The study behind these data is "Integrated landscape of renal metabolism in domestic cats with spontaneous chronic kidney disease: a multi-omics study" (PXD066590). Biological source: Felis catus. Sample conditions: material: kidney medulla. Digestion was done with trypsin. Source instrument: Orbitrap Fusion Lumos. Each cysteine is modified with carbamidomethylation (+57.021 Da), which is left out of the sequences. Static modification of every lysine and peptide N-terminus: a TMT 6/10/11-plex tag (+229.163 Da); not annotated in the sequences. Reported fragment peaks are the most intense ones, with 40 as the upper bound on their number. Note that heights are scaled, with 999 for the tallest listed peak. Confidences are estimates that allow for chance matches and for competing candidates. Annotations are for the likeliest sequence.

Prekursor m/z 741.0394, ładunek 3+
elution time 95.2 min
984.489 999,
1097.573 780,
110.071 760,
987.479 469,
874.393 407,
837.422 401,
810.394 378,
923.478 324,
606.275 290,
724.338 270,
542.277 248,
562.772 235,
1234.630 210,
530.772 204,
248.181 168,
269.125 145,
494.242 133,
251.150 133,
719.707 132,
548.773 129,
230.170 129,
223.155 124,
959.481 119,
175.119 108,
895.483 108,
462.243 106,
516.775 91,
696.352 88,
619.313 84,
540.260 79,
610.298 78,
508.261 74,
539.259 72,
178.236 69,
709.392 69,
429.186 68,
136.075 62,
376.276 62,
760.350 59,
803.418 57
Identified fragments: 175.119 is y(1) +R, 539.259 is y(4) +YNS, 610.298 is y(5) +A, 724.338 is y(6) +N, 837.422 is y(7) +I, 984.489 is y(8) +F, 1097.573 is y(9) +L, 1234.630 is y(10) +H, 606.275 is b(3) +DM[Oxidation]N, 760.350 is b(5) +PG, 874.393 is b(6) +N, 987.479 is b(7) +L, 562.772 is b(8)++ +H, 619.313 is b(9)++ +L, 542.277 is b(3)-CH4SO, 696.352 is b(5)-CH4SO, 810.394 is b(6)-CH4SO, 923.478 is b(7)-CH4SO, 959.481 is a(7), 719.707 is p-CH4SO+++, 223.155 is internal LH-CO, 251.150 is internal LH, 269.125 is internal NPG, 110.071 is immonium H, 136.075 is immonium Y, 230.170 is intact tag
Suggested sequence: DM[Oxidation]NPGNLHLFINAYNSR
Match confidence: very strong, 99%
Alternative assignments: -
Modified residues: oxidation on M2; Elemental formula: C94[13C]4H150N27[15N]O29S; Calculated monoisotopic mass: 2220.0949 Da; Share of listed intensity explained: 83%; Bonds covered: 11 of 16; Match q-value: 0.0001; Protein: N-myc downstream-regulated gene 1 protein (NDRG1, A0ABI7WCY6); Protein's organism: Felis catus; Precursor neutral mass: 2220.096 Da; Order not shown by the fragments: D1-N3, P4-G5, Y14-S16